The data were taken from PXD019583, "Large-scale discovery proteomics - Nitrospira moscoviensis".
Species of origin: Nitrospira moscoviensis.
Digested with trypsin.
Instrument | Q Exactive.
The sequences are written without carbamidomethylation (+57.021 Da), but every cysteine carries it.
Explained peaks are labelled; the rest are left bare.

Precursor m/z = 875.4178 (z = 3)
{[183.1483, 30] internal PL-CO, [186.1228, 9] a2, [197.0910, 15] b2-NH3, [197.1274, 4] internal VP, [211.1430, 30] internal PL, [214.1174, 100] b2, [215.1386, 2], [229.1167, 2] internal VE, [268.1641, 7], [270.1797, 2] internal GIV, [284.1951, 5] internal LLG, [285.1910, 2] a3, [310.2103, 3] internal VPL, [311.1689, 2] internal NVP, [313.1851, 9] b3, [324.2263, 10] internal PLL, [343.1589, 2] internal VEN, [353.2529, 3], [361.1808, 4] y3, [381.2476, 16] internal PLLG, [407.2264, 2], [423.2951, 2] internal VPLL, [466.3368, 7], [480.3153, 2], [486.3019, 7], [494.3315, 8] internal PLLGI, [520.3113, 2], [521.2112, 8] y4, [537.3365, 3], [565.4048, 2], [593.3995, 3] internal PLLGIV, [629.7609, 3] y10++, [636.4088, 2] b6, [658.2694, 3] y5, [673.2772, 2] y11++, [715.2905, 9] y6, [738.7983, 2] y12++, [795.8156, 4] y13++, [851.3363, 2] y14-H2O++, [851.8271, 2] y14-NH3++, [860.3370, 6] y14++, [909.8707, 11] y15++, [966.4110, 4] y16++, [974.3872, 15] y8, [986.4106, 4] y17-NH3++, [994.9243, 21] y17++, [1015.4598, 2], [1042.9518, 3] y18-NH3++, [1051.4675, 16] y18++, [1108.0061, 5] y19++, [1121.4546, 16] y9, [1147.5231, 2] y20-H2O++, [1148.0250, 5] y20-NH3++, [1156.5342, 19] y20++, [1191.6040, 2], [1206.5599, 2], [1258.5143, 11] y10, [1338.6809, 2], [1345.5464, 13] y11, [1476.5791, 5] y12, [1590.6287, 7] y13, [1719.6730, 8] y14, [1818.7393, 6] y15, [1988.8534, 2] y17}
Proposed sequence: VNVPLLGIVENMSHFVCGHCGER [99%]
Mods: only the fixed ones; Calculated monoisotopic mass: 2623.2458 Da; Precursor error: -5.4 ppm; Intensity explained: 92%; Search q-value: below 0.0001; Organism: Nitrospira moscoviensis; Observed mass: 2623.232 Da; Order not shown by the fragments: V1-N2, V16-C17, G21-R23